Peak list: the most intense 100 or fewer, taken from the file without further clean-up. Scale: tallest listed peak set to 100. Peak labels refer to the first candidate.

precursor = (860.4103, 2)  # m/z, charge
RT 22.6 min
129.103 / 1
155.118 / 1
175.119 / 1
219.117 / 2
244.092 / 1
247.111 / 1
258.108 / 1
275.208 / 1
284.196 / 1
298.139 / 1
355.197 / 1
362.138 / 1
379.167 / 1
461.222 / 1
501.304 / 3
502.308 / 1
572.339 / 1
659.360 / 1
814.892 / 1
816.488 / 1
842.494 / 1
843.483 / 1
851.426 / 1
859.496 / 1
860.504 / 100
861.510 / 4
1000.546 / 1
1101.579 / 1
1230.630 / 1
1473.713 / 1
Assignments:
* 275.208 = y2 +KK
* 501.304 = y4 +PE
* 572.339 = y5 +A
* 1101.579 = y10
* 1230.630 = y11 +E
* 1473.713 = y13 +DQ
* 247.111 = b2 +M(+15.99)V
* 362.138 = b3 +D
* 129.103 = y1-H2O
* 298.139 = b3-CH4SO
* 219.117 = a2
* 244.092 = internal-DQ
* 258.108 = internal-QE
* 355.197 = internal-PEK
* 502.308 = y4 isotope
Putative peptide: M(+15.99)VDQETGEEIAPEKK
Posterior probability: 0.99
Modifications: oxidation on M1
Elemental formula: C71H118N18O29S
Calculated monoisotopic mass: 1718.8033 Da
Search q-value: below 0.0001
From protein: Polyribonucleotide nucleotidyltransferase (pnp, A1B5P9)
Protein positions: 695-709
Species: Paracoccus denitrificans
Order not fixed by the main ion series: M1-V2, T6-I10, P12-E13

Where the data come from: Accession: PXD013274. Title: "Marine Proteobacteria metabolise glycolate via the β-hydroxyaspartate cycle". The sample was prepared from Paracoccus denitrificans PD1222. The sample: strain: PD1222; material: cells; time: mid-exponential phase; extract: SDS lysate, tryptic peptides (SP3). enzyme=trypsin. Instrument used: Q Exactive.